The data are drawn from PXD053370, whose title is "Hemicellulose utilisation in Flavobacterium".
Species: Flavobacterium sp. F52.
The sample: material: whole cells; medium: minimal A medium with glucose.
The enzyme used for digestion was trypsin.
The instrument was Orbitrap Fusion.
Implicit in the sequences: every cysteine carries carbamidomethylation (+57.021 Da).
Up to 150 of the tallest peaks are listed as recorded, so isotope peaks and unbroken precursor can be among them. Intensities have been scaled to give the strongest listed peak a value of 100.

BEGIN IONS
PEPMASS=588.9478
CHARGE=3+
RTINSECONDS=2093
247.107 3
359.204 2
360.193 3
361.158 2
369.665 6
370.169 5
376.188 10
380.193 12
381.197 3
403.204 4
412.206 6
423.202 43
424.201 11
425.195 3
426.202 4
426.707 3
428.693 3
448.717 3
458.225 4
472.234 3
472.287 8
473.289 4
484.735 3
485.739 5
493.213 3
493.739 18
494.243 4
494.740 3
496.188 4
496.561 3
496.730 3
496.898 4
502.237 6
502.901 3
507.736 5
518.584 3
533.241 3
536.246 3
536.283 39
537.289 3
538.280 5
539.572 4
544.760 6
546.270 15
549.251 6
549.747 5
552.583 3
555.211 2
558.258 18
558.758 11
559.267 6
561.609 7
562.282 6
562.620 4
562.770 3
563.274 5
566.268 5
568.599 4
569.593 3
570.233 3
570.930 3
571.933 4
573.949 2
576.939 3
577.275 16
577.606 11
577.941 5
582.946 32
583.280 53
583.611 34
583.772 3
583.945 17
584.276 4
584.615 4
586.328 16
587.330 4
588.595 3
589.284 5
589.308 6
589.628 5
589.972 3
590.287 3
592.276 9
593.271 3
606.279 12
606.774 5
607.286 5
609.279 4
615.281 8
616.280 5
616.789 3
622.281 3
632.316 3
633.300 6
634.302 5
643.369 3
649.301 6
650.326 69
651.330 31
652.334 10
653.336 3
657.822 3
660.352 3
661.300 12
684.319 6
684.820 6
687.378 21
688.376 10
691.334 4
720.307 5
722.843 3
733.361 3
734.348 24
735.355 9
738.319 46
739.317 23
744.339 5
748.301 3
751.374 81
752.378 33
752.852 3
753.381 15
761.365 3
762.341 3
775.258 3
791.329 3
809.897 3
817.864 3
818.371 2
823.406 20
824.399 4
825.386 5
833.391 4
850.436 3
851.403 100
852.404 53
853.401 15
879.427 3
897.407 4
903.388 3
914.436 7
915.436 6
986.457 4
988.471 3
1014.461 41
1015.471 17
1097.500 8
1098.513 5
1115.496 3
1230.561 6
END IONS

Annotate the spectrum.
y3 (423.202); y4 (536.283); y5 (650.326); y6 (751.374); y6^2 (376.188); y7 (914.436); b3 (380.193); b4 (566.268); b6 (738.319); b6^2 (369.665); b7 (851.403); b7^2 (426.202); b8 (1014.461); b8^2 (507.736); b9 (1115.496); b9^2 (558.258); b10^2 (615.281); y3-CH4SO (359.204); y4-CH4SO (472.287); y5-CH4SO (586.328); y5-H2O (632.316); y5-NH3 (633.300); y6-CH4SO (687.378); y6-H2O (733.361); y6-NH3 (734.348); y7-CH4SO (850.436); y7-NH3 (897.407); y7-H2O^2 (448.717); y9-H2O^2 (562.770); y11-H2O^2 (684.319); y11-NH3^2 (684.820); y12-H2O^2 (752.852); y13-NH3^2 (817.864); b6-H2O (720.307); b7-H2O (833.391); b9-H2O (1097.500); b9-H2O^2 (549.251); b10-H2O^2 (606.279); a7 (823.406); precursor-H2O^3 (582.946); precursor-NH3^3 (583.280); internal-HWGD (496.188); b3 iso1 (381.197); y3 iso1 (424.201); b7^2 iso1 (426.707); y4-CH4SO iso1 (473.289); y4 iso1 (537.289); b9-H2O^2 iso1 (549.747); b9^2 iso1 (558.758); precursor-NH3^3 iso1 (583.611); precursor-NH3^3 iso2 (583.945); precursor-NH3^3 iso3 (584.276); y5-CH4SO iso1 (587.330); y5 iso1 (651.330); y5 iso2 (652.334); y5 iso3 (653.336); y6-CH4SO iso1 (688.376); y6-NH3 iso1 (735.355); b6 iso1 (739.317); y6 iso1 (752.378); y6 iso2 (753.381); y13-NH3^2 iso1 (818.371); b7 iso1 (852.404); b7 iso2 (853.401); y7 iso1 (915.436); b8 iso1 (1015.471)

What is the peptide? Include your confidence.
* LEHWGDLYTNITM(ox)R (high, 99%)